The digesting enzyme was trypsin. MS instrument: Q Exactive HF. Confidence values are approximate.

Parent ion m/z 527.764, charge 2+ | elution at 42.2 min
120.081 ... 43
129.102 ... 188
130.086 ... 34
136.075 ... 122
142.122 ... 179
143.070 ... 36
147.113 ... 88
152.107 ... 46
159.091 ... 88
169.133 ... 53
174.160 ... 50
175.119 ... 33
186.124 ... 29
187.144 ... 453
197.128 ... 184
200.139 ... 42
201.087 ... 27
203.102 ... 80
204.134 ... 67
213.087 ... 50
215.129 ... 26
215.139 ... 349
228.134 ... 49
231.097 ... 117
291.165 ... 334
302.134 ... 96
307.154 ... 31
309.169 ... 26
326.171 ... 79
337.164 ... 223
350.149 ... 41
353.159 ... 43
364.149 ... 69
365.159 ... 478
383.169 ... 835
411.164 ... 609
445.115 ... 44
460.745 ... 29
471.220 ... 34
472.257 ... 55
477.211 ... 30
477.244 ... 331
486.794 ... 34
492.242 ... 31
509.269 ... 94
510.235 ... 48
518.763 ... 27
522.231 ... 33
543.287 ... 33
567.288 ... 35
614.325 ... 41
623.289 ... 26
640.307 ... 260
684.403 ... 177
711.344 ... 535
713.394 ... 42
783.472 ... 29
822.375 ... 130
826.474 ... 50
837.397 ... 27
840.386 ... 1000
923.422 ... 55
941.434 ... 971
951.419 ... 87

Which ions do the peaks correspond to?
y1-H2O = 129.102 | y1-NH3 = 130.086 | Imm-Y = 136.075 | y1 = 147.113 | Imm-W = 159.091 | y2-H2O = 186.124 | a2 = 187.144 | b2-H2O = 197.128 | internal-EA = 201.087 | internal-TE-CO = 203.102 | y2 = 204.134 | internal-TE-H2O = 213.087 | b2 = 215.139 | internal-TE = 231.097 | y3 = 291.165 | internal-TEA = 302.134 | b3-H2O = 326.171 | internal-YW = 350.149 | internal-EAY = 364.149 | y8^2 = 471.220 | y4 = 477.244 | y5 = 640.307 | y6 = 711.344 | y7-H2O = 822.375 | y7 = 840.386 | y8-H2O = 923.422 | y8 = 941.434

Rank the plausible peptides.
ITEAYWSGK (0.99)

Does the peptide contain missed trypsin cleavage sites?
Missed cleavages: none.

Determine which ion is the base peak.
m/z 840.386, ion y7, the last 7 residues (EAYWSGK), charge 1+.

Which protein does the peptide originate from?
5-methyltetrahydropteroyltriglutamate--homocysteine methyltransferase (MET6, P82610), residues 21 to 29.